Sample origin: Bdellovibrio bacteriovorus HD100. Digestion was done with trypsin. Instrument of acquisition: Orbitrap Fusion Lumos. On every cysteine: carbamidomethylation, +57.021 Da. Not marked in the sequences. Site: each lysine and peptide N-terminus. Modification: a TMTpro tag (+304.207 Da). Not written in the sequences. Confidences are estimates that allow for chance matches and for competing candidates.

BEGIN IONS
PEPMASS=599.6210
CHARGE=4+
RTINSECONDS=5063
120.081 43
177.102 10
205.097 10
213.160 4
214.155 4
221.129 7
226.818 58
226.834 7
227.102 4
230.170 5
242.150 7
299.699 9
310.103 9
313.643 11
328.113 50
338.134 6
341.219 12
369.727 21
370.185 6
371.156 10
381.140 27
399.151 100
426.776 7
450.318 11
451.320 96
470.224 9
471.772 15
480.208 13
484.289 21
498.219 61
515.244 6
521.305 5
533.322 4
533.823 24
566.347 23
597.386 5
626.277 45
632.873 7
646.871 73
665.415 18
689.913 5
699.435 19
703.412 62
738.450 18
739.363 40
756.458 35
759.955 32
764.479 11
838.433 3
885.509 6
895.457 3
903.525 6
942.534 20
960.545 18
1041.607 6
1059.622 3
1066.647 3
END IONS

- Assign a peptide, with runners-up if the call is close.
  KDDVPEILIVVDK
Reliability: 0.99

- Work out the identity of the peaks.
  - y1, 451.320
- y2, 566.347
- y3, 665.415
- y4, 764.479
- b2++, 426.776
- b3++, 484.289
- b4, 1066.647
- b4++, 533.823
- b6++, 646.871
- b7++, 703.412
- b8++, 759.955